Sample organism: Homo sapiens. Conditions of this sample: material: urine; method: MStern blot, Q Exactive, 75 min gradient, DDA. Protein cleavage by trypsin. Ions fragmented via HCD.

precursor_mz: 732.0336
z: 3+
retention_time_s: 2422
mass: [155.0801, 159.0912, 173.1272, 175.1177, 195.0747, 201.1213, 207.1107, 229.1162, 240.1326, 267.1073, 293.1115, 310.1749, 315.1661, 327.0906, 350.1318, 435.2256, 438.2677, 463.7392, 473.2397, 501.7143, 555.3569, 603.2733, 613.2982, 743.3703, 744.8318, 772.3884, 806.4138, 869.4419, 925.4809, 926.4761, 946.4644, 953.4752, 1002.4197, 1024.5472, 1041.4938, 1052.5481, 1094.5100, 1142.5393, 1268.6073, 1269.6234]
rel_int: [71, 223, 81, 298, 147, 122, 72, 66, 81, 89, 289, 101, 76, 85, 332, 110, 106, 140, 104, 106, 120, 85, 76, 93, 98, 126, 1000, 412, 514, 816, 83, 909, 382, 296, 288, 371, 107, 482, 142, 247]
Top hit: FRLTGSSGFVTDGPGNYKYK (probable)
Protein: Attractin (ATRN, O75882) | Observed mass: 2193.079 Da | Order taken from the database: F1-G8, G15-Y17, Y19-K20
Fragment ions:
| m/z | ion |
|---|---|
| 155.0801 | GP internal |
| 173.1272 | VT-CO internal |
| 201.1213 | VT internal |
| 310.1749 | y2 |
| 435.2256 | y7(2+) |
| 438.2677 | y3 |
| 463.7392 | y8(2+) |
| 772.3884 | y6 |
| 806.4138 | b8 |
| 869.4419 | y7 |
| 925.4809 | a9 |
| 926.4761 | y8 |
| 953.4752 | b9 |
| 1024.5472 | a10 |
| 1041.4938 | y9 |
| 1052.5481 | b10 |
| 1142.5393 | y10 |
| 1268.6073 | b12 |